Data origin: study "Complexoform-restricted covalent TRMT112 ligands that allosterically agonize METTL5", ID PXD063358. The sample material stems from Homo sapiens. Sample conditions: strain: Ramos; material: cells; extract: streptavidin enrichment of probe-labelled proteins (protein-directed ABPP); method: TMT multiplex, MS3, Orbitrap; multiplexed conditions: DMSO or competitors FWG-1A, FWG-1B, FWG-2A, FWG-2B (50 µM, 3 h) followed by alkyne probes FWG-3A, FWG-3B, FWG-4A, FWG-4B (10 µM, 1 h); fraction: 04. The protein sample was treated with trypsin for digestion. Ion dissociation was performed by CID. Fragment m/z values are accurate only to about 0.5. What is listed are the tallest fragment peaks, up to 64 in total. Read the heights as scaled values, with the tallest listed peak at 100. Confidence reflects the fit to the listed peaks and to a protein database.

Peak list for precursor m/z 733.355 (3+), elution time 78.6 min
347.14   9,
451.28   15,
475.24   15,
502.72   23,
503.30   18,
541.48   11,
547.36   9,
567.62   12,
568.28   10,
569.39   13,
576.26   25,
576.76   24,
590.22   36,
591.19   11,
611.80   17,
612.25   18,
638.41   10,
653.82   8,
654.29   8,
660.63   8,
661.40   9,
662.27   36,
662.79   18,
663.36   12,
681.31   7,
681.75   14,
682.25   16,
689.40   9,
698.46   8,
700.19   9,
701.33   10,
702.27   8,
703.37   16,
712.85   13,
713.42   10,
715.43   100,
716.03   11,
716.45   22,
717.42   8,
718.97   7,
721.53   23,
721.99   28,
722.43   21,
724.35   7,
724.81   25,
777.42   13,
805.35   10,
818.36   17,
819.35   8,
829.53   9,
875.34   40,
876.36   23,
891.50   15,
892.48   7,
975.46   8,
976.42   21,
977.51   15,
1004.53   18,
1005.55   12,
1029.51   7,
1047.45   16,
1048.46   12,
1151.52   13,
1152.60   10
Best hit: [TMTpro]-EITENLM[Oxidation]ATGDLDQDGR, 99%
Monoisotopic mass: 2197.0493 Da
Intensity explained: 41%
Neutral mass: 2197.043 Da
Stretches of unproven order: E1-I2, T3-E4, D15-R17
Fragment assignments:
347.14   9 [y3+],
451.28   15 [?],
475.24   15 [y4+],
502.72   23 [?],
503.30   18 [?],
541.48   11 [?],
547.36   9 [b2+],
567.62   12 [?],
568.28   10 [?],
569.39   13 [?],
576.26   25 [?],
576.76   24 [?],
590.22   36 [y5+],
591.19   11 [y5+ M+1],
611.80   17 [b8++],
612.25   18 [?],
638.41   10 [?],
653.82   8 [?],
654.29   8 [y12++],
660.63   8 [?],
661.40   9 [?],
662.27   36 [b9++],
662.79   18 [?],
663.36   12 [?],
681.31   7 [?],
681.75   14 [?],
682.25   16 [?],
689.40   9 [?],
698.46   8 [?],
700.19   9 [?],
701.33   10 [?],
702.27   8 [?],
703.37   16 [y6+],
712.85   13 [?],
713.42   10 [?],
715.43   100 [?],
716.03   11 [?],
716.45   22 [?],
717.42   8 [?],
718.97   7 [?],
721.53   23 [?],
721.99   28 [?],
722.43   21 [?],
724.35   7 [?],
724.81   25 [?],
777.42   13 [b4+],
805.35   10 [b12++],
818.36   17 [y7+],
819.35   8 [y7+ M+1],
829.53   9 [?],
875.34   40 [y8+],
876.36   23 [y8+ M+1],
891.50   15 [b5+],
892.48   7 [b5+ M+1],
975.46   8 [?],
976.42   21 [y9+],
977.51   15 [y9+ M+1],
1004.53   18 [b6+],
1005.55   12 [b6+ M+1],
1029.51   7 [y10-H2O+],
1047.45   16 [y10+],
1048.46   12 [y10+ M+1],
1151.52   13 [b7+],
1152.60   10 [b7+ M+1]